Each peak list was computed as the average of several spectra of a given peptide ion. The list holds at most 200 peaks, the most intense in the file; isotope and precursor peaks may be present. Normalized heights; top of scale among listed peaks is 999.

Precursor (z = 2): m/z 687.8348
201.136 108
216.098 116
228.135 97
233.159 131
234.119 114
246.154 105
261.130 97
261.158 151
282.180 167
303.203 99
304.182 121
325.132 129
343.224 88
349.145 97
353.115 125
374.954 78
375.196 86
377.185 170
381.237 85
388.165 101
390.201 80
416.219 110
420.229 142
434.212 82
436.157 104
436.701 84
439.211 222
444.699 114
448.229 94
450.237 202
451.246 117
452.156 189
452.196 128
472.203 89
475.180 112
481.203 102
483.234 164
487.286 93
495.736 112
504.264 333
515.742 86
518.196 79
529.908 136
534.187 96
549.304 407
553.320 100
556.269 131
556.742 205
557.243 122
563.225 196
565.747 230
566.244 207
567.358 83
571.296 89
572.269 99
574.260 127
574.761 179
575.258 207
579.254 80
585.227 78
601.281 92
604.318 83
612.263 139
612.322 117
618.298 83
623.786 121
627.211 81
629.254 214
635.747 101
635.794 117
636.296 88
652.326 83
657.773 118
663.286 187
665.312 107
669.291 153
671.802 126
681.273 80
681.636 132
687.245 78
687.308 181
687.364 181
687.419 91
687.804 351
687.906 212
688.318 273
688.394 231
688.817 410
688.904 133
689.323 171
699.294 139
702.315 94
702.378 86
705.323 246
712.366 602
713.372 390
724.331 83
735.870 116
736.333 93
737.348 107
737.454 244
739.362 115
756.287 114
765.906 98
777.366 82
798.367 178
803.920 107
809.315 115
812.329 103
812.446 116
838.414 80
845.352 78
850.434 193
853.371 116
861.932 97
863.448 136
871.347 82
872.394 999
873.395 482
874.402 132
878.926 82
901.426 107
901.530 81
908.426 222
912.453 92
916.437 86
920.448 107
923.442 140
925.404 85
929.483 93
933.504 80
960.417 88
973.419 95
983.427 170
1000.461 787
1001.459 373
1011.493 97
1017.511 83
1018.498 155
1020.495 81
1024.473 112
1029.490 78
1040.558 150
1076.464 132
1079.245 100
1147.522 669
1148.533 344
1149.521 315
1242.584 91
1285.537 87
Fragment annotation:
ion	m/z
y2 +AR	246.154
y4 +FG	450.237
y5 +V	549.304
y6 +Y	712.366
y7 +C(cam)	872.394
y7 2+	436.701
y8 +Q	1000.461
y9 +F	1147.522
y9 2+	574.260
b2 +NI	228.135
b3 +F	375.196
b5 +QC(cam)	663.286
b7 +YV	925.404
y8-NH3	983.427
y9-NH3 2+	565.747
b6-NH3	809.315
internal-FQC(cam)	436.157
internal-QC(cam)Y	452.156
y4 iso1	451.246
y9-NH3 2+ iso1	566.244
y9 2+ iso1	574.761
y9 2+ iso2	575.258
y6 iso1	713.372
y7 iso1	873.395
y7 iso2	874.402
y8 iso1	1001.459
y9 iso1	1148.533
y9 iso2	1149.521
Match: NIFQC(cam)YVFGAR
Assignment confidence: 0.99
Close rivals: none found
Share of listed intensity explained: 34%
Backbone bonds with an ion: 7 of 10

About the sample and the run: Species sampled: Zea mays. Ion dissociation was performed by CID.